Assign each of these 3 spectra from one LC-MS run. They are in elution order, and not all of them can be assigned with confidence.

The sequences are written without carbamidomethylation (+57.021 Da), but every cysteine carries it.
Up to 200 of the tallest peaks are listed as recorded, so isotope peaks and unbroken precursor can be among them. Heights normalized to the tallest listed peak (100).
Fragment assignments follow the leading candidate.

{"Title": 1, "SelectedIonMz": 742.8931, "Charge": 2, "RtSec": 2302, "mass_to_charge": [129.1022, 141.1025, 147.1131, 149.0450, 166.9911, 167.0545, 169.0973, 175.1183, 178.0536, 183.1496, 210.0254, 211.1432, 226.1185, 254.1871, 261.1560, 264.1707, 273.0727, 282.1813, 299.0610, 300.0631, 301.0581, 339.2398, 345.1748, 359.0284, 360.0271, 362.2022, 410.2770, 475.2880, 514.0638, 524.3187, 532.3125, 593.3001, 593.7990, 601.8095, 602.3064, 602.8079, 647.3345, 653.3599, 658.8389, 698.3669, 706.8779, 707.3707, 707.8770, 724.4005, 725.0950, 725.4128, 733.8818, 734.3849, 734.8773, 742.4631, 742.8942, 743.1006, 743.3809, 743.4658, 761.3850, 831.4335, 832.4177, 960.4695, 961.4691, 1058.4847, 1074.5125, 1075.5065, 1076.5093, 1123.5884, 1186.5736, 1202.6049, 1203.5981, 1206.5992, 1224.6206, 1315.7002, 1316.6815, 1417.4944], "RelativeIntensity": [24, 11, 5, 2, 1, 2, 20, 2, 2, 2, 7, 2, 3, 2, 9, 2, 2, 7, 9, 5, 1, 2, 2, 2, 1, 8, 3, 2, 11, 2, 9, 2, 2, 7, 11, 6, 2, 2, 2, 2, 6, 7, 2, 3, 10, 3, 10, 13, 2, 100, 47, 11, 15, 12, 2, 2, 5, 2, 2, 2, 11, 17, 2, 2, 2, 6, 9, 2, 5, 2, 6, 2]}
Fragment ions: 147.1131 -> y1; 261.1560 -> y2; 362.2022 -> y3; 475.2880 -> y4; 532.3125 -> y5; 647.3345 -> y6; 761.3850 -> y7; 832.4177 -> y8; 1075.5065 -> y10; 1203.5981 -> y11; 602.3064 -> y11++; 1316.6815 -> y12; 658.8389 -> y12++; 707.3707 -> y13++; 169.0973 -> b2; 282.1813 -> b3; 410.2770 -> b4; 524.3187 -> b5; 653.3599 -> b6; 724.4005 -> b7; 1224.6206 -> b12; 129.1022 -> y1-H2O; 345.1748 -> y3-NH3; 1058.4847 -> y10-NH3; 1186.5736 -> y11-NH3; 593.3001 -> y11-H2O++; 698.3669 -> y13-H2O++; 264.1707 -> b3-H2O; 141.1025 -> a2; 254.1871 -> a3; 733.8818 -> precursor-H2O++; 742.8942 -> precursor++; 183.1496 -> PI-CO internal; 211.1432 -> PI internal; 339.2398 -> PIK internal; 593.7990 -> y11-H2O++ isotope; 602.8079 -> y11++ isotope; 707.8770 -> y13++ isotope; 734.3849 -> precursor-H2O++ isotope; 1076.5093 -> y10 isotope
Matches:
1) APIKNEANN[+0.9840]GLTNK (0.98)

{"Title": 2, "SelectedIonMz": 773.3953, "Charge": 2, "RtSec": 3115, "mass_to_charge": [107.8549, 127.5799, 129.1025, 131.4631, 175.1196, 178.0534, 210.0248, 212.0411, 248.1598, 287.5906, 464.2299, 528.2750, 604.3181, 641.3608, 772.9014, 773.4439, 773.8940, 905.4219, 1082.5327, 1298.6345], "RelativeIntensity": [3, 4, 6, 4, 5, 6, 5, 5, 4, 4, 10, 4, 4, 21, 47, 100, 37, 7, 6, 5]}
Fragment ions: 248.1598 -> y2; 464.2299 -> y4; 905.4219 -> y8; 528.2750 -> b4; 641.3608 -> b5; 1082.5327 -> b9; 1298.6345 -> b11; 129.1025 -> y1-H2O
Matches:
1) LREEIPQTN[+0.9840]SETK (0.75)

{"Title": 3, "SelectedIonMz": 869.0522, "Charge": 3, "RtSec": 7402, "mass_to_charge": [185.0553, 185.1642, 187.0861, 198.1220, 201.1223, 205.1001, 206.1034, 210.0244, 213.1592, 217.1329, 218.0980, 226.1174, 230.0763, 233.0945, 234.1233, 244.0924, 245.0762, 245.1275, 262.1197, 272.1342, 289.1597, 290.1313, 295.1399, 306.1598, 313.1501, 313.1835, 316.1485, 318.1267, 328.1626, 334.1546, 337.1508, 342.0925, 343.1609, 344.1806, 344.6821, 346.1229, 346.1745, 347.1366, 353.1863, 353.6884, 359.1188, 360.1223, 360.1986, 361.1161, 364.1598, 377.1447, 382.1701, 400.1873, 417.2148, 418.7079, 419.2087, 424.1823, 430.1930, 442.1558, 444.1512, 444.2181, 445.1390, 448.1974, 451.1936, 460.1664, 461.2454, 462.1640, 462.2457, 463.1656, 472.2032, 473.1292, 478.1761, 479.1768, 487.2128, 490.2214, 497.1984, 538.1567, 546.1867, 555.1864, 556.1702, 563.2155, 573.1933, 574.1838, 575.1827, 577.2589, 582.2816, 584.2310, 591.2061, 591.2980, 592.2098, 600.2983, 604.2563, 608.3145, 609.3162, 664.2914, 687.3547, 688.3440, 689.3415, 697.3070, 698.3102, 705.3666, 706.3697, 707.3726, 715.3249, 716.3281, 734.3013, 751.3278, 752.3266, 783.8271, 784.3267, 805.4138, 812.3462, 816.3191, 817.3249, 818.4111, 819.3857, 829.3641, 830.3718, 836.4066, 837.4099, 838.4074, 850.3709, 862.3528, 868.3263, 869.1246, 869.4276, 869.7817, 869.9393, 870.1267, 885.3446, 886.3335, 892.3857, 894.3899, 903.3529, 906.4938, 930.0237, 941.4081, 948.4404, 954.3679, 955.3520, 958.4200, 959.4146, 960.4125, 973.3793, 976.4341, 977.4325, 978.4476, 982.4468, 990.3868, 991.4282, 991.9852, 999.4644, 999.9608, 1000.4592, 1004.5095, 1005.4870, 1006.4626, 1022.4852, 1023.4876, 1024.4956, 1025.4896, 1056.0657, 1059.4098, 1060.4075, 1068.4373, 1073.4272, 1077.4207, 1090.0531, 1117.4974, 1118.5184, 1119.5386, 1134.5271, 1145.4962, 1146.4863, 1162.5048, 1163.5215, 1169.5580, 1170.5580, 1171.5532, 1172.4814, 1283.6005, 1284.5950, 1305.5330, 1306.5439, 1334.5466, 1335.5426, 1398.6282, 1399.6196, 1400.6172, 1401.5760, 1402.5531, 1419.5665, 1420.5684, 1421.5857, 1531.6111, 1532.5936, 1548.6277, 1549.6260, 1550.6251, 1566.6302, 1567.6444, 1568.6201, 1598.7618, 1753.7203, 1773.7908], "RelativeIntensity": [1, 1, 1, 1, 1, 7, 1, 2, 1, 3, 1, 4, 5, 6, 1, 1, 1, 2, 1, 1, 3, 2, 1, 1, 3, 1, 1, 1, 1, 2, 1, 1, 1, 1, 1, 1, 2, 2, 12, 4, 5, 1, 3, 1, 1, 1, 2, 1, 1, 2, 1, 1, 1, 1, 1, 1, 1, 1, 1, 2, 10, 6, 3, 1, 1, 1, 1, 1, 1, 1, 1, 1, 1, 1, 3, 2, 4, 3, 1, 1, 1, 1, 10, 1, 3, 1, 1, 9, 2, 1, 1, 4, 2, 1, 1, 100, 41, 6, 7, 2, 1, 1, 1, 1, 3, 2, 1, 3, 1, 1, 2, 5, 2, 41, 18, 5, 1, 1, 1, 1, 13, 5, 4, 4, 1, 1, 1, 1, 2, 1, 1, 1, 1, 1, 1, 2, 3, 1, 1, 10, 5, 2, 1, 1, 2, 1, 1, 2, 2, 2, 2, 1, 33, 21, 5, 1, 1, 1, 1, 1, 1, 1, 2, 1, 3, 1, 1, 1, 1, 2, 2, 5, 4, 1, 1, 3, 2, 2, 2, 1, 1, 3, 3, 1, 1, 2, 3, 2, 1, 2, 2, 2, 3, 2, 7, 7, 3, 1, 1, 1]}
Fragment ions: 289.1597 -> y2; 360.1986 -> y3; 461.2454 -> y4; 608.3145 -> y5; 705.3666 -> y6; 353.1863 -> y6++; 836.4066 -> y7; 418.7079 -> y7++; 233.0945 -> b2; 347.1366 -> b3; 462.1640 -> b4; 591.2061 -> b5; 816.3191 -> b7; 903.3529 -> b8; 990.3868 -> b9; 1077.4207 -> b10; 1305.5330 -> b12; 1419.5665 -> b13; 1566.6302 -> b14; 272.1342 -> y2-NH3; 444.2181 -> y4-NH3; 687.3547 -> y6-H2O; 688.3440 -> y6-NH3; 344.1806 -> y6-H2O++; 819.3857 -> y7-NH3; 444.1512 -> b4-H2O; 445.1390 -> b4-NH3; 573.1933 -> b5-H2O; 574.1838 -> b5-NH3; 885.3446 -> b8-H2O; 1059.4098 -> b10-H2O; 1172.4814 -> b11-H2O; 1402.5531 -> b13-NH3; 1548.6277 -> b14-H2O; 205.1001 -> a2; 563.2155 -> a5; 198.1220 -> PQ-CO internal; 201.1223 -> SL internal; 217.1329 -> PF-CO internal; 226.1174 -> PQ internal; 230.0763 -> ND internal; 234.1233 -> NF-CO internal; 245.0762 -> DE internal; 245.1275 -> PF internal; 262.1197 -> NF internal; 295.1399 -> PQS-H2O internal; 313.1501 -> PQS internal; 316.1485 -> SLD internal; 328.1626 -> PFT-H2O internal; 343.1609 -> LDN internal; 346.1745 -> PFT internal; 359.1188 -> NDE internal; 361.1161 -> MND internal; 377.1447 -> DNF internal; 417.2148 -> PFTA internal; 430.1930 -> SLDN internal; 487.2128 -> PQSSS internal; 600.2983 -> PQSSSL internal; 206.1034 -> a2 isotope; 344.6821 -> y6-H2O++ isotope; 353.6884 -> y6++ isotope; 360.1223 -> NDE internal isotope; 419.2087 -> y7++ isotope; 462.2457 -> y4 isotope; 463.1656 -> b4 isotope; 575.1827 -> b5-NH3 isotope; 592.2098 -> b5 isotope; 609.3162 -> y5 isotope; 689.3415 -> y6-NH3 isotope; 706.3697 -> y6 isotope; 707.3726 -> y6 2nd isotope; 817.3249 -> b7 isotope; 837.4099 -> y7 isotope; 838.4074 -> y7 2nd isotope; 1060.4075 -> b10-H2O isotope; 1306.5439 -> b12 isotope; 1420.5684 -> b13 isotope; 1549.6260 -> b14-H2O isotope; 1550.6251 -> b14-H2O 2nd isotope; 1567.6444 -> b14 isotope
Matches:
1) TMNDEPQSSSLDNFW[+15.9949]MPFTANR via the M+1 peak (0.45)
2) TMNDEP[+15.9949]QSSSLDNFWMPFTANR via the M+1 peak (0.45)
The peaks do not settle the modification site.

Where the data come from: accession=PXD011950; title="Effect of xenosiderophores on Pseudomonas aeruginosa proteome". This one is from Pseudomonas aeruginosa PAO1. Cells lysed by sonication; protein precipitated with ammonium acetate in methanol, reduced, alkylated and digested with trypsin; nanoLC-MS/MS on an EASY-nLC 1000 with a Q Exactive Plus, label-free shotgun proteomics. Experimental condition: strain: PAO1; material: cell lysate; medium: iron-starvation medium. The proteins were cleaved with trypsin.